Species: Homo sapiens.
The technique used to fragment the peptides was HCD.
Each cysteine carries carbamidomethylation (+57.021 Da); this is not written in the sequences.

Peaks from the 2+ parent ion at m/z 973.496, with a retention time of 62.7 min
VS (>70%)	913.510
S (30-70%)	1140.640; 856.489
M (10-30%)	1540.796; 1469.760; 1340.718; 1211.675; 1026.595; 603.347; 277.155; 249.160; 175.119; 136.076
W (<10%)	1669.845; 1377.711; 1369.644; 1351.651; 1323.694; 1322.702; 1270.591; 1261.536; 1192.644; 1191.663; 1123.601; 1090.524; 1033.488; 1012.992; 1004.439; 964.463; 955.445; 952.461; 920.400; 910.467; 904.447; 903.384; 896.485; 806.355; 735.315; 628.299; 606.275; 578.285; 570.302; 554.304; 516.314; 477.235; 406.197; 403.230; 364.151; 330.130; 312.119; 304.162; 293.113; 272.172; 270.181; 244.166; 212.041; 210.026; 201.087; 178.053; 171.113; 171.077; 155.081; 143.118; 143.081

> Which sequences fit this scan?
LYEAEEANLGPGVSIVER
Est. probability: 99%

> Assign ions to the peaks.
{"136.076": "immonium Y", "143.118": "internal LG-CO", "155.081": "internal GP", "171.113": "internal LG", "175.119": "y1", "201.087": "internal EA", "249.160": "a2", "277.155": "b2", "293.113": "internal YE", "304.162": "y2", "312.119": "internal EAE-H2O", "330.130": "internal EAE", "364.151": "internal YEA", "403.230": "y3", "406.197": "b3", "477.235": "b4", "516.314": "y4", "578.285": "a5", "603.347": "y5", "606.275": "b5", "735.315": "b6", "806.355": "b7", "856.489": "y8", "896.485": "y9-NH3", "913.510": "y9", "920.400": "b8", "1026.595": "y10", "1033.488": "b9", "1123.601": "y11-NH3", "1140.640": "y11", "1211.675": "y12", "1322.702": "y13-H2O", "1323.694": "y13-NH3", "1340.718": "y13", "1469.760": "y14", "1540.796": "y15", "1669.845": "y16"}

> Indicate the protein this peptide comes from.
Laminin subunit beta-1 (LAMB1, P07942), residues 556 to 573.

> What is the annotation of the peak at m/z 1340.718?
It is y13 at m/z 1340.718: the last 13 residues (EANLGPGVSIVER), charge 1+.

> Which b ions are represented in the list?
b2, b3, b4, b5, b6, b7, b8 and b9.